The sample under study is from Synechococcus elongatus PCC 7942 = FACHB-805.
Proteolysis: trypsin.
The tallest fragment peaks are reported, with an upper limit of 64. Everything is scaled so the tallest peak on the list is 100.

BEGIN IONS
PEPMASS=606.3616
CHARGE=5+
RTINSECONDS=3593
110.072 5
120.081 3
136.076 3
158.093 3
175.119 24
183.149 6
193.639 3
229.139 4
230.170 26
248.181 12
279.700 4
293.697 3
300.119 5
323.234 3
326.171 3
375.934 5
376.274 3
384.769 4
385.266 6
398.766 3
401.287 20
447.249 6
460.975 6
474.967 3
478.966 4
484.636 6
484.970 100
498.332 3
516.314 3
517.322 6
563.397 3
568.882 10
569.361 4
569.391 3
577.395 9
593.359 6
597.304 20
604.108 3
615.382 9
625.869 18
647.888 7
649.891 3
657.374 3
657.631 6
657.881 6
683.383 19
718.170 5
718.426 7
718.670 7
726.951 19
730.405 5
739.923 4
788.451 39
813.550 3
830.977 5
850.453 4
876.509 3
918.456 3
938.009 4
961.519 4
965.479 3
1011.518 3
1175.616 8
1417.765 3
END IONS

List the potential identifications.
[TMT6plex]-RLSPIK[TMT6plex]PSDPIDYK[TMT6plex]DVDLLR
Confidence: 0.99

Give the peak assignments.
b9^3+ = 484.970; y11^2+ = 788.451; whole tag = 230.170; y1 = 175.119; y3 = 401.287; y9^2+ = 683.383; b9^2+ = 726.951; y8^2+ = 625.869; b6-NH3^2+ = 568.882; b6^2+ = 577.395; y5 = 615.382; b10^3+ = 517.322; b12^3+ = 593.359; b6^3+ = 385.266; int(PSD) = 300.119; y6 = 730.405; y14^2+ = 938.009; b3-NH3 = 569.361; int(PIDYK[TMT6plex]D) = 961.519; y10^2+ = 739.923; b17^3+ = 876.509; Imm-Y = 136.076; y4 = 516.314; b3^2+ = 293.697; b5^2+ = 398.766; b1^2+ = 193.639; int(K[TMT6plex]PSD) = 657.374; y1-NH3 = 158.093; int(DPI) = 326.171

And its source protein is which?
Small ribosomal subunit protein bS18 (rpsR, Q31P66), residues 7 to 26.